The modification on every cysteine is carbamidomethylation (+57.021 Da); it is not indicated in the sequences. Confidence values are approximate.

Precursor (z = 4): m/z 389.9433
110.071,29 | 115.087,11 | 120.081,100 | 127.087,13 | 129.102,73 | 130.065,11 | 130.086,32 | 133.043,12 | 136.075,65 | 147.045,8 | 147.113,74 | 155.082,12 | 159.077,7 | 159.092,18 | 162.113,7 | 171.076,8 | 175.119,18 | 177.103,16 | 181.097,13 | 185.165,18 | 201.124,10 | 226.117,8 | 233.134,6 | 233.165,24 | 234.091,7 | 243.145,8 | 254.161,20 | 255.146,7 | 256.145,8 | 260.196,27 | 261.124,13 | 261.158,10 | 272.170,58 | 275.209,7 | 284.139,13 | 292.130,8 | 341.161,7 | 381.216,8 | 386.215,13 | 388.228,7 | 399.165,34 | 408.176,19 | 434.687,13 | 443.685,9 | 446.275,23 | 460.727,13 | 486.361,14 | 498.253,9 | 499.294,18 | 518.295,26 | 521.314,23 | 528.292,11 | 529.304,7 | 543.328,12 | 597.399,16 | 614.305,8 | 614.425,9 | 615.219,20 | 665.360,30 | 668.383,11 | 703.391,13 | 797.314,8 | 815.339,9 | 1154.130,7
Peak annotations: 147.113 y1+ +K, 260.196 y2+ +L, 446.275 y3+ +W, 543.328 y4+ +P, 272.170 y4++, 615.219 b5+, 815.339 b7+ +IS, 408.176 b7++, 443.685 b8++ +A, 129.102 y1-H2O+, 130.086 y1-NH3+, 797.314 b7-H2O+, 399.165 b7-H2O++, 434.687 b8-H2O++, 133.043 a1+, 234.091 a2+, 226.117 internal-AGP, 341.161 internal-GPW, 110.071 imm(H), 159.092 imm(W)
Match: CTTDHISAAGPWLK, confident
Modified residues: only the fixed ones; Chemical formula: C68H105N19O21S; Calculated mass: 1555.7453 Da; Backbone bonds with an ion: 7 of 13; Neutral mass: 1555.744 Da; Residues the ladder does not order: C1-H5, I6-S7, A9-G10

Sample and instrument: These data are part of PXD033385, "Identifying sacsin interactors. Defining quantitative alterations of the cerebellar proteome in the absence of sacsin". The study's record names Homo sapiens and Mus musculus. Experimental condition: strain: C57BL/6; material: cerebellum; genotype: wild type; extract: whole tissue lysate (8 M urea); method: Orbitrap Exploris 480. The digestion used trypsin. The method of fragmentation was HCD.